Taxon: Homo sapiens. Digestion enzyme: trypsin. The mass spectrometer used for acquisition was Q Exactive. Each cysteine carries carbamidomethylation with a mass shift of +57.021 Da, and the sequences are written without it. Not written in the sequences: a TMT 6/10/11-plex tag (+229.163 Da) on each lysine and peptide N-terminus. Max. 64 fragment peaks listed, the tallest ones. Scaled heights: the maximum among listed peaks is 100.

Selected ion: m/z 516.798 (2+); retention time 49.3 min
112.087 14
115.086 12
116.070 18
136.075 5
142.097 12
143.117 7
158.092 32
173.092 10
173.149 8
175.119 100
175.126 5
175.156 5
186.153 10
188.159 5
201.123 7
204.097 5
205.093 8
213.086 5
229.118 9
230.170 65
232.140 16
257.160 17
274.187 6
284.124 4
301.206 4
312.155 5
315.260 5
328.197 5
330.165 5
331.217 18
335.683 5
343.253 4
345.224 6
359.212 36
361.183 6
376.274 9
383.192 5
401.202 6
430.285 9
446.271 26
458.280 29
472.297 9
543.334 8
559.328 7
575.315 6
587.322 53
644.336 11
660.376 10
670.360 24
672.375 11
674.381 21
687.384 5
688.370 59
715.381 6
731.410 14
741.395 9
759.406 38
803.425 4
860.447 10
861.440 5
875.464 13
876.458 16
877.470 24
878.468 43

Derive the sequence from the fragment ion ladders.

Since the precursor at m/z 516.798 has charge 2+, its neutral mass is 1031.581 Da.

y series, reading in from the C-terminus, initial value water plus a proton (19.018):
y1 175.119: +156.101 = R
y2 274.187: +99.068 = V
y3 345.224: +71.037 = A
y4 446.271: +101.047 = T
y5 575.315: +129.044 = a gap consistent with E
y6 674.381: +99.066 = V
Mass difference, last y ion to MH+: 358.21 = E with the terminal +229.16

b-ion ladder, read starting at the N-terminus, from a single proton (1.007):
b1 359.212: +358.205 = E with the terminal +229.16
b2 458.280: +99.068 = V
b3 587.322: +129.042 = a gap consistent with E
b4 688.370: +101.048 = T
b5 759.406: +71.036 = A
From: last b ion; to: whole peptide (MH+ - H2O); difference: 255.17 = maybe R + V; order not shown

These singly charged ions give only part of the sequence: EV{129.042}TAVR.

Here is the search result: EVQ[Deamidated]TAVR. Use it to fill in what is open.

Gap 129.042 -> Q[Deamidated] (129.043)
The peptide's calculated mass is 1031.581 Da.

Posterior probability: 99%
Peaks accounted for: 112.087 is Imm-R-NH3; 158.092 is y1-NH3; 173.092 is internal-TA; 175.119 is y1; 201.123 is internal-VQ[Deamidated]-CO; 229.118 is internal-VQ[Deamidated]; 230.170 is intact tag; 257.160 is y2-NH3; 274.187 is y2; 312.155 is internal-VQ[Deamidated]T-H2O; 328.197 is y3-NH3; 330.165 is internal-VQ[Deamidated]T; 331.217 is a1; 345.224 is y3; 359.212 is b1; 401.202 is internal-VQ[Deamidated]TA; 430.285 is a2; 446.271 is y4; 458.280 is b2; 559.328 is a3; 575.315 is y5; 587.322 is b3; 660.376 is a4; 670.360 is b4-H2O; 674.381 is y6; 688.370 is b4; 731.410 is a5; 741.395 is b5-H2O; 759.406 is b5